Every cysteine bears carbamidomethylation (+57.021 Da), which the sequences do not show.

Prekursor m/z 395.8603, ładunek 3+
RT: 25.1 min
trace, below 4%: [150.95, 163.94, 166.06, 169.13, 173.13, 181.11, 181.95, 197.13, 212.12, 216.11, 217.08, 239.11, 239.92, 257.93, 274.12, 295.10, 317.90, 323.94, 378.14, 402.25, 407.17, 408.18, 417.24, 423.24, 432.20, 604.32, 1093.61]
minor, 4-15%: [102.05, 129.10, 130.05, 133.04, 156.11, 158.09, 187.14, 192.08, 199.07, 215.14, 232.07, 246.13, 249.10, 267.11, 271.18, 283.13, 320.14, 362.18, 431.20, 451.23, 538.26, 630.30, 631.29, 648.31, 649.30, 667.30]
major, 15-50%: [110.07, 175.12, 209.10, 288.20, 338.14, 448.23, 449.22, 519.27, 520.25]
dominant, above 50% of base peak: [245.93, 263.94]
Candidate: AHELSEACLR
P(correct): 99%
Other contenders: none close
PTMs: only the fixed ones
Elemental formula: C48H80N16O17S
Calculated monoisotopic mass: 1184.5608 Da
Precursor error: -1.5 ppm
Explained intensity: 56%
Bonds covered: 8 of 9
Neutral mass: 1184.559 Da
Labelled peaks: 102.05 (imm E); 110.07 (imm H); 133.04 (imm C(cam)); 158.09 (y(1)-NH3); 175.12 (y(1)); 181.11 (a(2)); 199.07 (int(SE-H2O)); 209.10 (b(2)); 216.11 (y(3)-NH3++); 217.08 (int(SE)); 232.07 (int(AC)); 239.11 (int(HE-CO)); 249.10 (int(HE-H2O)); 267.11 (int(HE)); 271.18 (y(2)-NH3); 288.20 (y(2)); 320.14 (b(3)-H2O); 338.14 (b(3)); 431.20 (y(3)-NH3); 448.23 (y(3)); 451.23 (b(4)); 519.27 (y(4)); 520.25 (b(5)-H2O); 538.26 (b(5)); 630.30 (y(5)-H2O); 631.29 (y(5)-NH3); 648.31 (y(5)); 649.30 (b(6)-H2O); 667.30 (b(6))

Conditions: Fragmentation: HCD. Material: synthetic peptides.